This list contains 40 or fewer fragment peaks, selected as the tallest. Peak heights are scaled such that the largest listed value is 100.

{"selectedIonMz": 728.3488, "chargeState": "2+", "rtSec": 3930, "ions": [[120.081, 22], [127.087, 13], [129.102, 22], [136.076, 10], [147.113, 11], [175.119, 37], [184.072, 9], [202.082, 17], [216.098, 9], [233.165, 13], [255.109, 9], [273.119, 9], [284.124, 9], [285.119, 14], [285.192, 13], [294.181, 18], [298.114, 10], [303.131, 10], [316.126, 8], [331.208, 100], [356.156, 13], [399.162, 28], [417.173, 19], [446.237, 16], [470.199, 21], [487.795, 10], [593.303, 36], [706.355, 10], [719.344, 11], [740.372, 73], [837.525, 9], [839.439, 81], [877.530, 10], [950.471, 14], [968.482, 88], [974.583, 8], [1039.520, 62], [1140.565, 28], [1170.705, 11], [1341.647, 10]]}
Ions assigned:
- y1, 175.119
- y3, 331.208
- y4, 446.237
- y5, 593.303
- y6, 740.372
- y7, 839.439
- y8, 968.482
- y9, 1039.520
- y10, 1140.565
- y12, 1341.647
- b2, 202.082
- b3, 316.126
- b4, 417.173
- y8-H2O, 950.471
- b2-H2O, 184.072
- b3-H2O, 298.114
- b4-H2O, 399.162
- b5-H2O, 470.199
- prec-H2O^2+, 719.344
- int NT, 216.098
- int SNT-H2O, 285.119
- int SNT, 303.131
- immonium F, 120.081
Potential peptides:
1) (carb)-ASNTAEVFFDGVR	almost certain
Modifications: carbamylation on the N-terminus
Calculated monoisotopic mass: 1454.6790 Da
Precursor error: +2.8 ppm
From protein: Very long-chain specific acyl-CoA dehydrogenase, mitochondrial (ACADVL, P49748)
Location: 304-316
Organism: Homo sapiens
Measured neutral mass: 1454.683 Da

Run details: The specimen is from Homo sapiens. The sample: clinical group: histologically normal; time: adult; material: CD4+ T cells; extract: basic reversed-phase peptide fractionation; method: basic reversed-phase fractionation, LTQ Orbitrap Elite; fraction: 04. Protease used: trypsin. Peptide fragmentation: HCD.